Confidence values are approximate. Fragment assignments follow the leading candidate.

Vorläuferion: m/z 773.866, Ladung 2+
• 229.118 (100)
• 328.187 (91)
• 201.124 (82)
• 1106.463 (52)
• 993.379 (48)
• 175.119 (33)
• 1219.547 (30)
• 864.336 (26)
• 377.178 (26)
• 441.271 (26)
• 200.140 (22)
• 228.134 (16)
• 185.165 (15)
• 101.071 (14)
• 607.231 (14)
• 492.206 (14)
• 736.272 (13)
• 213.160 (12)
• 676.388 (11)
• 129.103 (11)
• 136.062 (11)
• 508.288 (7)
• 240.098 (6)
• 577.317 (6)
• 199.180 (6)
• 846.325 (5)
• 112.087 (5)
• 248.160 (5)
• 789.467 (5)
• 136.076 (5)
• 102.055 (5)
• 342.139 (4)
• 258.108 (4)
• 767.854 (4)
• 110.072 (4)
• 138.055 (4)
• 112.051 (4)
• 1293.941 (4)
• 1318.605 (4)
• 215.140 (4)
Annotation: y(1) at 175.119 | y(3) at 377.178 | y(4) at 492.206 | y(5) at 607.231 | y(6) at 736.272 | y(7) at 864.336 | y(8) at 993.379 | y(9) at 1106.463 | y(10) at 1219.547 | y(11) at 1318.605 | b(2) at 229.118 | b(3) at 328.187 | b(4) at 441.271 | y(7)-18 at 846.325 | a(2) at 201.124 | IV-28 internal at 185.165 | IV internal at 213.160 | EQ-18 internal at 240.098 | EQ internal at 258.108 | Q immonium at 101.071 | E immonium at 102.055 | R-17 immonium at 112.087
Putative peptide: DIVIIEQEDDSDR (99%)
Modified residues: none
Bond coverage: 10 of 12
Species: Homo sapiens
Order taken from the database: D1-I2, S11-D12

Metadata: Taxonomy: Homo sapiens. Sample conditions: material: urine; extract: strong anion exchange eluate, 0.8 M NaCl, chondroitinase ABC; method: Q Exactive, HCD. Fragmentation type: HCD.